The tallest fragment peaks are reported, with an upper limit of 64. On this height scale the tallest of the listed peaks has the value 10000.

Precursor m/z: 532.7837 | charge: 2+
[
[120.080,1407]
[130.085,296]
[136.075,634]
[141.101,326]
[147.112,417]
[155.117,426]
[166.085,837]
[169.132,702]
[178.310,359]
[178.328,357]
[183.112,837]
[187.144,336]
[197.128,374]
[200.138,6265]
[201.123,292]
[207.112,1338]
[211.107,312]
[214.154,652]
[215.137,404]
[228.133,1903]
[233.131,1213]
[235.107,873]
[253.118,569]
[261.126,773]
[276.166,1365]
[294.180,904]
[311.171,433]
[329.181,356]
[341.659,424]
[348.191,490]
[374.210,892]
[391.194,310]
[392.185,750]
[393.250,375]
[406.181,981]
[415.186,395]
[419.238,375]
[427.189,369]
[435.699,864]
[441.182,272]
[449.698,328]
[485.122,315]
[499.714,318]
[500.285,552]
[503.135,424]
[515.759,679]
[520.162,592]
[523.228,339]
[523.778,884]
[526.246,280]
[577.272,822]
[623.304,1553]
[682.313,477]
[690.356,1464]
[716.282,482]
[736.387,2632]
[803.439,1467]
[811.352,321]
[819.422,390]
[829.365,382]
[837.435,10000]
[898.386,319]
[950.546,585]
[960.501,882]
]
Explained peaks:
120.08 → immonium F
130.09 → y1-NH3
147.11 → y1
187.14 → int. LT-CO
197.13 → int. LT-H2O
200.14 → a2
211.11 → b2-NH3
215.14 → int. LT
228.13 → b2
294.18 → y2
311.17 → b3-H2O
329.18 → b3
393.25 → y3
523.78 → parent-H2O^2
623.30 → y5
736.39 → y6
819.42 → y7-H2O
837.44 → y7
Sequences that fit:
#1 NLTIDDVFK - very high, 99%
Modified residues: none
Chemical formula: C48H77N11O16
Theoretical neutral mass: 1063.5550 Da
Mass error: -2.0 ppm
Bond coverage: 6 of 8
Precursor neutral mass: 1063.553 Da

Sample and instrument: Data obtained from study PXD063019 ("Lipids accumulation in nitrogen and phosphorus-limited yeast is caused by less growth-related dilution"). Species in the dataset: Yarrowia lipolytica and Rhodotorula toruloides. Sample conditions: strain: IFO0880; material: cells; method: label-free data-dependent acquisition, Orbitrap Fusion Lumos. Peptides were generated by digestion with trypsin. The method of fragmentation was HCD.